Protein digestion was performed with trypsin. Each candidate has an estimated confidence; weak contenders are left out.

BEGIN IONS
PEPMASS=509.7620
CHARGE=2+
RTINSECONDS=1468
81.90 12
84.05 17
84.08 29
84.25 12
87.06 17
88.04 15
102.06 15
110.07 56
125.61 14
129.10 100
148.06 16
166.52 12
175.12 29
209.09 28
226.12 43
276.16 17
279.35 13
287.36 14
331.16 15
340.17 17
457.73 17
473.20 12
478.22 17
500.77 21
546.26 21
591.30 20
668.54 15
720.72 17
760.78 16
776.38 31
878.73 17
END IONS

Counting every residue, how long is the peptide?
The peptide is 9 residues long.

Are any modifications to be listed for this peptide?
Negative.

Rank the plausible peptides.
  NKNALSDKE (99%)

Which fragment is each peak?
imm. E-H2O	84.05
imm. K-NH3	84.08
a1	87.06
imm. D	88.04
imm. E	102.06
y1	148.06
b2-NH3	226.12
y2	276.16
b3-NH3	340.17
y4	478.22
y5	591.30
y7	776.38

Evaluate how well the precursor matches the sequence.
That is an error of +0.4 ppm, since the calculated m/z is 509.7618.

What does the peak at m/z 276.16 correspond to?
The ion at m/z 276.16 is y2, corresponding to the last 2 residues (KE), charge 1+.